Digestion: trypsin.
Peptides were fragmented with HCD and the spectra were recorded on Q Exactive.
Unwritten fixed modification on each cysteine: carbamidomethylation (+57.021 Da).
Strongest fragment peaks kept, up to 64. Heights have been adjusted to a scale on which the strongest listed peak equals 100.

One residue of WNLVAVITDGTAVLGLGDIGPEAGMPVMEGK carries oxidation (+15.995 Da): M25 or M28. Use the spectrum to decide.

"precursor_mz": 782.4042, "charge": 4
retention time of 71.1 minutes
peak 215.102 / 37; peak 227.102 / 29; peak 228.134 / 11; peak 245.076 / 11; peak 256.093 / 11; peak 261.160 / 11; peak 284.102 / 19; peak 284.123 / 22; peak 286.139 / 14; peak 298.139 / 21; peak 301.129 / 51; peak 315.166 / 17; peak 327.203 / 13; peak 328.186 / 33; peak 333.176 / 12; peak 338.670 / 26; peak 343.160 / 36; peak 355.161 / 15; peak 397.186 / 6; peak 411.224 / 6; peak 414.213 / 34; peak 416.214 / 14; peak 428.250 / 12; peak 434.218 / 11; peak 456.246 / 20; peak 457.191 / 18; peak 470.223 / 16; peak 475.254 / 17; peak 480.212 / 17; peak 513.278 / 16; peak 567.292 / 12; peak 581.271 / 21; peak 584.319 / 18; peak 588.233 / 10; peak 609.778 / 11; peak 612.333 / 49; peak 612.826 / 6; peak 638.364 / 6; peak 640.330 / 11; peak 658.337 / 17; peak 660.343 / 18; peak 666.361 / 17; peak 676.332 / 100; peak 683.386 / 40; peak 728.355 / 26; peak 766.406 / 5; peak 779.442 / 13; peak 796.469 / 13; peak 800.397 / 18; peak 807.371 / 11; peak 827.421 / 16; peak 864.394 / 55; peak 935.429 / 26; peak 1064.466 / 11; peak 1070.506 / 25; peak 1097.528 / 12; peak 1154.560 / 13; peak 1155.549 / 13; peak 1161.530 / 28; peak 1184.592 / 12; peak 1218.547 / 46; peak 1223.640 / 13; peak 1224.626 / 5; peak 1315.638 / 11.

There is a fit between y6²⁺ at 338.670, y4 at 480.212 and y6 at 676.332 and M28, and none between y6²⁺ at 338.670, y4 at 480.212 and y6 at 676.332 and M25. So it is M28: WNLVAVITDGTAVLGLGDIGPEAGMPVM(ox)EGK.

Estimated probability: 99%
Peak assignments: 333.18 y3, 480.21 y4, 676.33 y6, 338.67 y6²⁺, 807.37 y7, 864.39 y8, 935.43 y9, 1064.47 y10, 1161.53 y11, 581.27 y11²⁺, 1218.55 y12, 609.78 y12²⁺, 301.13 b2, 414.21 b3, 513.28 b4, 584.32 b5, 683.39 b6, 796.47 b7, 315.17 y3-H2O, 416.21 y4-CH4SO, 612.33 y6-CH4SO, 800.40 y8-CH4SO, 1097.53 y11-CH4SO, 284.10 b2-NH3, 397.19 b3-NH3, 567.29 b5-NH3, 666.36 b6-NH3, 779.44 b7-NH3, 1223.64 b12-H2O, 1224.63 b12-NH3, 766.41 precursor-CH4SO⁴⁺, 227.10 int. PE, 228.13 int. NL, 284.12 int. GPE, 286.14 int. LGD, 298.14 int. PEA, 327.20 int. NLV, 343.16 int. GLGD, 355.16 int. GPEA